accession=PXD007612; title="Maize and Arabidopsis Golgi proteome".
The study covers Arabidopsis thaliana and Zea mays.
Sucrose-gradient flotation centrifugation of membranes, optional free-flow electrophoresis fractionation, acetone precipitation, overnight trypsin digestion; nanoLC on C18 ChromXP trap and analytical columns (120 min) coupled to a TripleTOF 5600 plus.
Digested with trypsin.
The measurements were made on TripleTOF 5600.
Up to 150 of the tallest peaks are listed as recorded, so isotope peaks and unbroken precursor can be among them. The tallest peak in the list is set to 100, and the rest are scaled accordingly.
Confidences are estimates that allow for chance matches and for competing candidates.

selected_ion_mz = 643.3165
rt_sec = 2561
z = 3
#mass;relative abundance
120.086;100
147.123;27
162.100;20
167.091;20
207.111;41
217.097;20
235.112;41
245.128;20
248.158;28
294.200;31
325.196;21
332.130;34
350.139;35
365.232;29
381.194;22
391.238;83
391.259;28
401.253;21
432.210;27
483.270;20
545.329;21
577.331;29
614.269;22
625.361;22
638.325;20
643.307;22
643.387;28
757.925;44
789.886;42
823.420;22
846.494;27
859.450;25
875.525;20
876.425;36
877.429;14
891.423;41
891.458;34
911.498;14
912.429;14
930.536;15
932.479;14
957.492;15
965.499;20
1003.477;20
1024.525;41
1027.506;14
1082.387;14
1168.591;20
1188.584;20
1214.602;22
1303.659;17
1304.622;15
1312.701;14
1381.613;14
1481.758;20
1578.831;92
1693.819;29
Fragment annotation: {"391.238": "y3", "577.331": "y4", "965.499": "y7", "483.270": "y7²⁺", "1481.758": "y12", "1578.831": "y13", "789.886": "y13²⁺", "1693.819": "y14", "235.112": "b2", "350.139": "b3", "891.423": "b15²⁺", "401.253": "y6-NH3²⁺", "217.097": "b2-H2O", "332.130": "b3-H2O", "120.086": "a1", "207.111": "a2"}
Top candidate: FSDPSVQSDM(+15.99)KLWPFK - 0.90
PTMs: oxidation on M10 | Formula: C89H130N20O26S | Bonds covered: 7 of 15 | Precursor neutral mass: 1926.928 Da